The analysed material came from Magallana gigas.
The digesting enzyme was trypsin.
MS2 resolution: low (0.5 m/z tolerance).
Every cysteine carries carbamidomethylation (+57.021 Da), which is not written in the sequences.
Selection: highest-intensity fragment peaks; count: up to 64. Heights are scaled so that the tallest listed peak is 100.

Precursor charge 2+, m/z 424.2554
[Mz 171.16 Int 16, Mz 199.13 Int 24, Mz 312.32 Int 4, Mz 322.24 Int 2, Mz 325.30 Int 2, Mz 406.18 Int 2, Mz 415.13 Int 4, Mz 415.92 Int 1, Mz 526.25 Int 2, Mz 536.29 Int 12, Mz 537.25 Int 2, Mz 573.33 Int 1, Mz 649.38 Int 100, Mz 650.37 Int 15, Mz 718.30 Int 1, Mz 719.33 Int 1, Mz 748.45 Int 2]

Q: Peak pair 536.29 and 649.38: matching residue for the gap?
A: Taking the difference yields 113.09, in agreement with leucine or isoleucine (L/I), residue mass 113.08.

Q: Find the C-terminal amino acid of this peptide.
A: Arginine, i.e. R.

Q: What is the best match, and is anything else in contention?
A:
#1 VVLDVFR (confidence 98%)

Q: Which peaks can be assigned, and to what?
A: 649.38: y5; 199.13: b2; 171.16: a2; 650.37: y5 iso1; 536.29: y4; 312.32: b3; 415.13: precursor-18^2; 325.30: y5^2; 322.24: y2; 537.25: y4 iso1

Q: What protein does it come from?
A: Uncharacterized protein (A0A8W8JFQ2), residues 60 to 66; the same sequence is also encoded elsewhere (other genes: 1).

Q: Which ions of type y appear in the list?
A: y2, y4 and y5.

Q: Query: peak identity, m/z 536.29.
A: The ion at m/z 536.29 is y4, corresponding to the last 4 residues (DVFR), charge 1+.

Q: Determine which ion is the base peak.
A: The peak at m/z 649.38 is assigned to y5, which represents the last 5 residues (LDVFR), charge 1+.